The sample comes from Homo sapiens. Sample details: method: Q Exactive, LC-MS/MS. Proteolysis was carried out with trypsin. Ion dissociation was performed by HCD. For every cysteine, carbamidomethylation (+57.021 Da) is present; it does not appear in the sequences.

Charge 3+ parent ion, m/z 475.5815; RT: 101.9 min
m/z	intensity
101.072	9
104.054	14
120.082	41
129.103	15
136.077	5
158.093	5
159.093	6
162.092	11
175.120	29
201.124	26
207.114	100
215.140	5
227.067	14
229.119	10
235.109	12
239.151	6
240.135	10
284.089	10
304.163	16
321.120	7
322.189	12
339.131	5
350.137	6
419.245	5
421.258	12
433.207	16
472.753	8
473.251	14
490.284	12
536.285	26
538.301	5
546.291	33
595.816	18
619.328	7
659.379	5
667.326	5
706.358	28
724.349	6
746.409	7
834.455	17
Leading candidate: SFDLQKSEAMLR, 99%
Modifications: none | Calculated mass: 1423.7129 Da | Protein: SEC14-like protein 2 (SEC14L2, O76054) | Protein's organism: Homo sapiens | Observed mass: 1423.723 Da
Ion assignments: y1 (175.120) | y3 (419.245) | y4 (490.284) | y5 (619.328) | y6 (706.358) | y7 (834.455) | y9^2 (538.301) | y10^2 (595.816) | b2 (235.109) | b3 (350.137) | y1-NH3 (158.093) | y8-H2O^2 (472.753) | a2 (207.114) | int. DL-CO (201.124) | int. DL (229.119) | imm(Q) (101.072) | imm(M) (104.054) | imm(F) (120.082)